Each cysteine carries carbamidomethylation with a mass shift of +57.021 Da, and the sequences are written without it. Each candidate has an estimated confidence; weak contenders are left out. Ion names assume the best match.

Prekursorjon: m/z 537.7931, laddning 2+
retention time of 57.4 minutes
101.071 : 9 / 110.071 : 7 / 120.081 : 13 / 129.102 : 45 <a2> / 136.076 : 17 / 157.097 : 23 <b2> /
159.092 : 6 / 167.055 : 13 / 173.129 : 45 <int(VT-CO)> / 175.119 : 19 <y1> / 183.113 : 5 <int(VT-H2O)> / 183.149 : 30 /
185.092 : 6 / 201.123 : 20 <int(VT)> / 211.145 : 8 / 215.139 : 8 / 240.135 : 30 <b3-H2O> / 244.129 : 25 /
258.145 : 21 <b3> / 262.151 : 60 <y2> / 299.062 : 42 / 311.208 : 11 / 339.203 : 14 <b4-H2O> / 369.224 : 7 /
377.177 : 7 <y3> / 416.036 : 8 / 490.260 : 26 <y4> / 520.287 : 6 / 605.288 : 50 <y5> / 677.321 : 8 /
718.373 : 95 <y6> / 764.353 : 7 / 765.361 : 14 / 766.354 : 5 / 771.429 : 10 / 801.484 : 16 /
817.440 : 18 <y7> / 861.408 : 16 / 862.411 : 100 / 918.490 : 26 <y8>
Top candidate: GVTVLDIDSR (0.99)
Chemical formula: C45H79N13O17
Precursor mass error: -0.0 ppm
Neutral mass: 1073.572 Da
Stretches of unproven order: G1-V2

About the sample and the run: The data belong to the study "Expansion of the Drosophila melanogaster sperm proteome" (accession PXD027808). The sample was prepared from Drosophila melanogaster. Peptides were produced with trypsin as the protease. The instrument in this experiment was Q Exactive.